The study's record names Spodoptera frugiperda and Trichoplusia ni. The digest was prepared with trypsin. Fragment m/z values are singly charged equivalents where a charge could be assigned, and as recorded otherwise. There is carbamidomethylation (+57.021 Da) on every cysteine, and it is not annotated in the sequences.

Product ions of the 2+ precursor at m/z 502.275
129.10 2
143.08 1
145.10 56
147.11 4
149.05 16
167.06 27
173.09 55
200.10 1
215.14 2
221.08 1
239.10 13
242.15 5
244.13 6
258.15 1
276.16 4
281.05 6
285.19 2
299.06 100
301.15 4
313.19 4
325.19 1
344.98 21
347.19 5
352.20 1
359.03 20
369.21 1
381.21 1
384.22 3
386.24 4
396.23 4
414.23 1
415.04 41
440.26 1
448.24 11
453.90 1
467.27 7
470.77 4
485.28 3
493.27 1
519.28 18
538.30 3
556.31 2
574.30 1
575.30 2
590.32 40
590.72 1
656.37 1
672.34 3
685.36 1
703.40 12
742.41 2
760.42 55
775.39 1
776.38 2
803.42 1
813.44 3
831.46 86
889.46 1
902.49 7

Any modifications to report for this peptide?
No, none.

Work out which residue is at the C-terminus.
Lysine, symbol K.

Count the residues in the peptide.
Residue count: 11.

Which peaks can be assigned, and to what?
* 147.11 = y1 +K
* 276.16 = y2 +E
* 347.19 = y3 +A
* 448.24 = y4 +T
* 519.28 = y5 +A
* 590.32 = y6 +A
* 703.40 = y7 +L
* 352.20 = y7++
* 760.42 = y8 +G
* 831.46 = y9 +A
* 902.49 = y10 +A
* 173.09 = b2 +TA
* 244.13 = b3 +A
* 301.15 = b4 +G
* 414.23 = b5 +L
* 485.28 = b6 +A
* 556.31 = b7 +A
* 129.10 = y1-H2O
* 258.15 = y2-H2O
* 742.41 = y8-H2O
* 813.44 = y9-H2O
* 396.23 = b5-H2O
* 467.27 = b6-H2O
* 538.30 = b7-H2O
* 145.10 = a2
* 386.24 = a5
* 493.27 = parent-H2O++
* 143.08 = internal-AA
* 200.10 = internal-AAG
* 242.15 = internal-AGL
* 313.19 = internal-AAGL

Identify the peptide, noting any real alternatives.
TAAGLAATAEK - 0.99

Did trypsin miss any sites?
Missed cleavages: none.

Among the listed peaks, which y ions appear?
y1, y2, y3, y4, y5, y6, y7, y8, y9 and y10.

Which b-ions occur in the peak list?
b2, b3, b4, b5, b6 and b7.